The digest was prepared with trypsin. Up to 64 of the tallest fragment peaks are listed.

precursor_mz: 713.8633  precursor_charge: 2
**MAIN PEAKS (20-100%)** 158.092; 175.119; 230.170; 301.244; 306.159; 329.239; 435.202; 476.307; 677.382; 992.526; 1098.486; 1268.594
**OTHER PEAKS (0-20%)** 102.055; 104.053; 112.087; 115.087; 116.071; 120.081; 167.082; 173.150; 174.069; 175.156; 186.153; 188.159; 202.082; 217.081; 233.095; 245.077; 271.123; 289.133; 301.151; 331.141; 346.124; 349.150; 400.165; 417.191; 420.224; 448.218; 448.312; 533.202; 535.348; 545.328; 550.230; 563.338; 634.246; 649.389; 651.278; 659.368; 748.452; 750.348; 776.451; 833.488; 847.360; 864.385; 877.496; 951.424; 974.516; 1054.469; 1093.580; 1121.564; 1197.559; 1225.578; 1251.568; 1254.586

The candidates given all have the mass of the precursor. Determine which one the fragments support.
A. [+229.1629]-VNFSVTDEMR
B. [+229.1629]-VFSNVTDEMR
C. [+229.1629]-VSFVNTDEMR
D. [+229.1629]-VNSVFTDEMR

Candidate B: [+229.1629]-VFSNVTDEMR.

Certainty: 99%
Assigned peaks: 175.119 is y1 +R, 306.159 is y2 +M, 435.202 is y3 +E, 550.230 is y4 +D, 651.278 is y5 +T, 750.348 is y6 +V, 864.385 is y7 +N, 951.424 is y8 +S, 1098.486 is y9 +F, 329.239 is b1 +[+229.1629]-V, 476.307 is b2 +F, 563.338 is b3 +S, 677.382 is b4 +N, 776.451 is b5 +V, 877.496 is b6 +T, 992.526 is b7 +D, 1121.564 is b8 +E, 158.092 is y1-NH3, 289.133 is y2-NH3, 417.191 is y3-H2O, 533.202 is y4-NH3, 634.246 is y5-NH3, 847.360 is y7-NH3, 545.328 is b3-H2O, 659.368 is b4-H2O, 974.516 is b7-H2O, 301.244 is a1, 448.312 is a2, 535.348 is a3, 649.389 is a4, 748.452 is a5, 202.082 is internal SN, 217.081 is internal TD, 245.077 is internal DE, 301.151 is internal SNV, 331.141 is internal FSN-H2O, 346.124 is internal TDE, 349.150 is internal FSN, 448.218 is internal FSNV, 102.055 is immonium E, 104.053 is immonium M, 112.087 is immonium R-NH3, 120.081 is immonium F, 230.170 is tag ion